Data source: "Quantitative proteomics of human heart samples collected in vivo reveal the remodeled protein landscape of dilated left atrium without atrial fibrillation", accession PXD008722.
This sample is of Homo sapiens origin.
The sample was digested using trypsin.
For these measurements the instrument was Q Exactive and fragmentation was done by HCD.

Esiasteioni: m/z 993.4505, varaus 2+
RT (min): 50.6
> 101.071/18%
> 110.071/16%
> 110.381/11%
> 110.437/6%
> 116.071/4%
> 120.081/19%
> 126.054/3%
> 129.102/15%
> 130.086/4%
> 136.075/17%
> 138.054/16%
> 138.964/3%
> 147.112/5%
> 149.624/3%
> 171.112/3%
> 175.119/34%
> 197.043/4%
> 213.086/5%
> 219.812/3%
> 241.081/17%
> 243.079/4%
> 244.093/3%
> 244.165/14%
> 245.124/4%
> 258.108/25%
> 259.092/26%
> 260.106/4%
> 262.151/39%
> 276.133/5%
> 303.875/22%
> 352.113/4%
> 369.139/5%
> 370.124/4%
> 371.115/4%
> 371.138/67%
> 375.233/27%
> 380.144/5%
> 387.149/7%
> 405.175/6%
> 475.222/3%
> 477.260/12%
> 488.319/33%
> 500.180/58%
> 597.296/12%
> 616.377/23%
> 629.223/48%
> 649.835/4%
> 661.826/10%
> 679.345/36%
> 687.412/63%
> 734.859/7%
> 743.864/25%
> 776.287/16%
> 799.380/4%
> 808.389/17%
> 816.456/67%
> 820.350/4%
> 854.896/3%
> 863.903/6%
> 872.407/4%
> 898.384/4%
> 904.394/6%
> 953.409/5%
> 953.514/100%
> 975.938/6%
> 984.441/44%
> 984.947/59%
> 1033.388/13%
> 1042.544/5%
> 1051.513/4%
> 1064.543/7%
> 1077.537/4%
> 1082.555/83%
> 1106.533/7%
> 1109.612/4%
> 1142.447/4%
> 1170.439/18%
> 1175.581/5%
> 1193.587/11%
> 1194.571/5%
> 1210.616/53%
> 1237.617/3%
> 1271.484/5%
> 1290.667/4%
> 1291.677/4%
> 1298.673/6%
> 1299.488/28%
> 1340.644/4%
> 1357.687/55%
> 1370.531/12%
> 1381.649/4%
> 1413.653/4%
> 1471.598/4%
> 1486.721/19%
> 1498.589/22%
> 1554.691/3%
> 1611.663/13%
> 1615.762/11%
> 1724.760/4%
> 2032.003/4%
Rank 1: [-17.0265]-QMQEEFQEHEAQLLSR, probability 0.99
PTMs: cyclisation to pyroglutamate on the N-terminus
Calculated mass: 1984.8949 Da
Cleavages seen: 14 of 15
Organism: Homo sapiens
Measured neutral mass: 1984.886 Da
Peaks accounted for: 101.071 -> immonium Q, 110.071 -> immonium H, 120.081 -> immonium F, 175.119 -> y1, 241.081 -> internal-EE-H2O, 243.079 -> b2, 245.124 -> y2-NH3, 258.108 -> internal-QE, 259.092 -> internal-EE, 260.106 -> internal-MQ, 262.151 -> y2, 276.133 -> internal-FQ, 369.139 -> internal-QEE-H2O, 371.138 -> b3, 375.233 -> y3, 387.149 -> internal-QEE, 405.175 -> internal-EFQ, 477.260 -> y8 2+, 488.319 -> y4, 500.180 -> b4, 597.296 -> y10-NH3 2+, 616.377 -> y5, 629.223 -> b5, 679.345 -> y11 2+, 687.412 -> y6, 734.859 -> y12-H2O 2+, 743.864 -> y12 2+, 776.287 -> b6, 799.380 -> y13-H2O 2+, 808.389 -> y13 2+, 816.456 -> y7, 863.903 -> y14-NH3 2+, 872.407 -> y14 2+, 953.514 -> y8, 984.441 -> p-H2O 2+, 984.947 -> p-NH3 2+, 1033.388 -> b8, 1064.543 -> y9-H2O, 1082.555 -> y9, 1142.447 -> a9, 1170.439 -> b9, 1193.587 -> y10-NH3, 1210.616 -> y10, 1299.488 -> b10, 1340.644 -> y11-NH3, 1357.687 -> y11, 1370.531 -> b11, 1486.721 -> y12, 1498.589 -> b12, 1611.663 -> b13, 1615.762 -> y13, 1724.760 -> b14